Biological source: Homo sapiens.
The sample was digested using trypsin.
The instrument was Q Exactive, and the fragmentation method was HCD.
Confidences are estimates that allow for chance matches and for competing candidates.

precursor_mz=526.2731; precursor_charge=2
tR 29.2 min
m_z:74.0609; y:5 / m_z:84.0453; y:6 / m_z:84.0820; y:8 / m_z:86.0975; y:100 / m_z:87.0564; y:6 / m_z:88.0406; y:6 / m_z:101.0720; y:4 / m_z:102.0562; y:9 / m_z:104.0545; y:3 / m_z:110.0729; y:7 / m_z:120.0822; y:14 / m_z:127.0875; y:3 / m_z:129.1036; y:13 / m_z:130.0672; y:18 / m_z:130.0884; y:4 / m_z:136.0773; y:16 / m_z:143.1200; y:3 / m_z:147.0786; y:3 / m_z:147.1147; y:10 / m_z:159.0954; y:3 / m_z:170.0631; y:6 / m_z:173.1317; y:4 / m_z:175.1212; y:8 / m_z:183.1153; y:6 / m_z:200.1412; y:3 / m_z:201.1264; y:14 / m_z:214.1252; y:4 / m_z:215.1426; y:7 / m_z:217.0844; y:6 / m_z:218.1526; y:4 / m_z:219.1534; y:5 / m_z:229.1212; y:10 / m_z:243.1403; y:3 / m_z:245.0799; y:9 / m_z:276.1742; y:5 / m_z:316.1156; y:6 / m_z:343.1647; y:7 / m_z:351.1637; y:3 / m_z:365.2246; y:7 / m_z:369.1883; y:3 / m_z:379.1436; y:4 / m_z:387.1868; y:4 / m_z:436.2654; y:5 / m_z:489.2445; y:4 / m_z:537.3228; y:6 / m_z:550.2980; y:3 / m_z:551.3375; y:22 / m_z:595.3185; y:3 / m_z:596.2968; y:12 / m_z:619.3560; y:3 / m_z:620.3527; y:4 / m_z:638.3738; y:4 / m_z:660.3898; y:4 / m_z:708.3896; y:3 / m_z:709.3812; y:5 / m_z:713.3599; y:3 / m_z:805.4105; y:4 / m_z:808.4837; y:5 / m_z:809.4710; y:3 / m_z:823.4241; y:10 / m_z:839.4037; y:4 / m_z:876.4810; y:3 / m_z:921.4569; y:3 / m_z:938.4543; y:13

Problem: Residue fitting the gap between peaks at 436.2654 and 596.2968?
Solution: Between the peaks lies a gap of 160.0314, matching cysteine (C) with carbamidomethylation, for which the residue mass is 160.0306.

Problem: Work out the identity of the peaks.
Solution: 147.11: y1+, 218.15: y2+, 365.22: y3+, 436.27: y4+, 596.30: y5+, 709.38: y6+, 823.42: y7+, 938.45: y8+, 229.12: b2+, 343.16: b3+, 129.10: y1-H2O+, 130.09: y1-NH3+, 200.14: y2-H2O+, 201.13: a2+, 84.08: immonium K-NH3, 86.10: immonium L/I, 87.06: immonium N, 88.04: immonium D, 120.08: immonium F

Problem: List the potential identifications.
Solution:
- IDNIC[Carbamidomethyl]AFAK - 99%

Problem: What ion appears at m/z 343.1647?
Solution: It is b3+ at m/z 343.1647: the first 3 residues (IDN), charge 1+.

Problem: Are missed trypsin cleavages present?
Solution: No, none.

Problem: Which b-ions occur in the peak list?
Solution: b2 and b3.